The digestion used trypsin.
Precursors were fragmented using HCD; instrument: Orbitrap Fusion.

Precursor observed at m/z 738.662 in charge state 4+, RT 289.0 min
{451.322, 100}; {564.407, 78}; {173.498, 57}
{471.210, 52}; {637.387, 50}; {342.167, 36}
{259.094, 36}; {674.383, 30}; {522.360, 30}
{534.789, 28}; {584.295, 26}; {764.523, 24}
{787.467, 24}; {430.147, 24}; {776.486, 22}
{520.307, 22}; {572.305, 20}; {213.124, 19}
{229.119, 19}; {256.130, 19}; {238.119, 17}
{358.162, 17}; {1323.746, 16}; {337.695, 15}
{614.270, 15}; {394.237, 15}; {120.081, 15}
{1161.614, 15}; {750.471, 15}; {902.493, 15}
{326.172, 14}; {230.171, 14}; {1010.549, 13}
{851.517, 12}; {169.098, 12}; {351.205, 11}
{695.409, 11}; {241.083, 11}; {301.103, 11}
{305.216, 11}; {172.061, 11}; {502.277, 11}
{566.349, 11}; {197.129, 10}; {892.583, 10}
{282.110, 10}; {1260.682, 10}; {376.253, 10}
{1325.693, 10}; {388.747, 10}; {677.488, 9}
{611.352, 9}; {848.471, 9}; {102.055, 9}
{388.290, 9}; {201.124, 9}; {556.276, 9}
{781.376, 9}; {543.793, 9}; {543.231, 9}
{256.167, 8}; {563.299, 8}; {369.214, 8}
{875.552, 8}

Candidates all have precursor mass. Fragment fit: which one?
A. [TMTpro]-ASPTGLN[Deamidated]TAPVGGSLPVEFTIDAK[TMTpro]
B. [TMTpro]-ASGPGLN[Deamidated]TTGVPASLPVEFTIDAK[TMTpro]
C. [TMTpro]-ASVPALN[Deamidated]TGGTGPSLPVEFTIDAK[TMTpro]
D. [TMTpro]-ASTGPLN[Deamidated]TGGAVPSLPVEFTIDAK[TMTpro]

Answer: B
Counting the matched b and y ions gives 7 for A, 13 for B, 7 for C and 8 for D.

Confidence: 0.99
Annotation: 102.055 imm. E, 120.081 imm. F, 238.119 internal PAS-H2O, 256.130 internal PAS, 305.216 cleaved tag, 326.172 internal PVE, 369.214 internal PASL, 376.253 b1, 451.322 y1, 520.307 b3, 522.360 y2, 637.387 y3, 674.383 b5, 750.471 y4, 787.467 b6, 851.517 y5, 902.493 b7, 1161.614 b10, 1260.682 b11, 1323.746 y9